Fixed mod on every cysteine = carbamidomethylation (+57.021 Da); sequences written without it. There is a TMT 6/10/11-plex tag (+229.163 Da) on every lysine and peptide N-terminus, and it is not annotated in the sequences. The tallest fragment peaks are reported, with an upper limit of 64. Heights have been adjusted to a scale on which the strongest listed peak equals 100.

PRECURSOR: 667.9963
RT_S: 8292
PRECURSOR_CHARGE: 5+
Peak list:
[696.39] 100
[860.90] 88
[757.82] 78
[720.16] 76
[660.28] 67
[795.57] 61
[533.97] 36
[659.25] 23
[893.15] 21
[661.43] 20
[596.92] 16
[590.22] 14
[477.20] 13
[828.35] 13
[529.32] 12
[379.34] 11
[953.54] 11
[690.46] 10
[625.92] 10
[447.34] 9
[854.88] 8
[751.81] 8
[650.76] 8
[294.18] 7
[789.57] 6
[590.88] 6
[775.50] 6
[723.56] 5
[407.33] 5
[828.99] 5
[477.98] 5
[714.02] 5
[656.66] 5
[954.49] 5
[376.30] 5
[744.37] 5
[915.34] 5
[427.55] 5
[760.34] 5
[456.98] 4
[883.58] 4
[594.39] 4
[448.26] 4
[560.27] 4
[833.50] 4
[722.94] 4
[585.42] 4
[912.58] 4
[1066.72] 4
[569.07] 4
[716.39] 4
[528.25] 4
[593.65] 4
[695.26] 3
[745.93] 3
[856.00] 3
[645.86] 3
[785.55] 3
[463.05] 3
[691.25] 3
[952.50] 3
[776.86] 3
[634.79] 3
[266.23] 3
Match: Q(deam)VAMPPVLLAPIRPDIVHFVHTNLAK
Confidence: 0.70
Fragment matches: {"y1": 376.30, "b5++ or y5-H2O++": 379.34, "y2": 447.34, "b7++": 477.20, "b3": 529.32, "b8++": 533.97, "y3": 560.27, "b4": 660.28, "b4 13C": 661.43, "y16+++": 696.39, "y17+++": 720.16, "y18+++": 757.82, "y5": 775.50, "y19+++": 795.57, "y20+++": 828.35, "y13++ or y21+++": 860.90, "y22+++": 893.15, "y6": 912.58, "b7": 953.54, "b7 13C": 954.49, "b8": 1066.72}

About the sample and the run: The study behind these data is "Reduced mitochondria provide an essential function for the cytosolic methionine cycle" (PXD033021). Sample from Paratrimastix pyriformis. The sample: material: cells; tmt channels: differential centrifugation subcellular fractions (LOPIT). The peptides result from digestion with trypsin. MS instrument: Orbitrap Fusion | fragmentation: CID. Low-resolution MS/MS; allow 0.5 m/z on fragment masses.